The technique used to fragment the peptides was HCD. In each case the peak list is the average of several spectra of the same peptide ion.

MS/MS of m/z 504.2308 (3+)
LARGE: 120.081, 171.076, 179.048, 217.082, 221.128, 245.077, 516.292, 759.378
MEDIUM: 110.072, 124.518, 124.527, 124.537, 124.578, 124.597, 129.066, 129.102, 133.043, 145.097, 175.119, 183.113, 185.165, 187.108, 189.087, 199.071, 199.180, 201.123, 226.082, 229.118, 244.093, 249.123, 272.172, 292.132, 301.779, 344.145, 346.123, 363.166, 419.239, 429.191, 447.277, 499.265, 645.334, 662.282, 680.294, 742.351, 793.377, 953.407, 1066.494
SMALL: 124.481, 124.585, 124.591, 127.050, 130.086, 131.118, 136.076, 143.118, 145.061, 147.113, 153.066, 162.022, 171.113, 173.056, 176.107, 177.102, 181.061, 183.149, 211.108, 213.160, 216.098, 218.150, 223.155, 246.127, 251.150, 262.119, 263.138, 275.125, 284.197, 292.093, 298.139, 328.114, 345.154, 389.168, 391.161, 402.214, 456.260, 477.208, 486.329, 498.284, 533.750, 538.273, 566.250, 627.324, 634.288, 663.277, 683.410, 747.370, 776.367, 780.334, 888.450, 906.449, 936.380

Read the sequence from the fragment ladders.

Since the precursor at m/z 504.2308 has charge 3+, its neutral mass is 1509.671 Da.

Take water plus a proton (19.018) as the start and read the y series from the C-terminus:
y 179.048: +160.030 = possibly C + G (order not shown)
y 292.132: +113.084 = L/I
y 429.191: +137.059 = H
y 566.250: +137.059 = H
y 680.294: +114.044 = N
y 793.377: +113.083 = L/I
y 953.407: +160.030 = possibly C + G (order not shown)
y 1066.494: +113.087 = L/I
Interval from the last y ion to the full peptide (MH+): 444.18 = an open gap

b-ion series, N-terminus onward, starting at 1.007 (a proton):
b2 217.082: +216.075 = possibly C + L/I, or D + T, or E + S (order not shown)
b3 346.123: +129.041 = E

b 346.123 plus y 1066.494 differs from the neutral mass plus two protons by 99.07 = V

The steps fix <216.075>EVL<160.030>LNHHL<160.030>, where a mass stands for residues that they leave open. Each L may be isoleucine.

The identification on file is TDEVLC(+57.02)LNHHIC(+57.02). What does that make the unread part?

The gap of 216.075 is TD, calculated 216.075.
The gap of 160.030 is C(+57.02), calculated 160.031.
The gap of 160.030 is C(+57.02), calculated 160.031.
Peptide mass: 1509.670 Da (calculated).

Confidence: 99%
Labelled peaks:
110.072: imm H
133.043: imm C(cam)
179.048: y1
189.087: a2
199.071: b2-H2O
217.082: b2
292.132: y2
328.114: b3-H2O
346.123: b3
429.191: y3
477.208: y7^2
533.750: y8^2
566.250: y4
680.294: y5
793.377: y6
936.380: y7-NH3
953.407: y7
1066.494: y8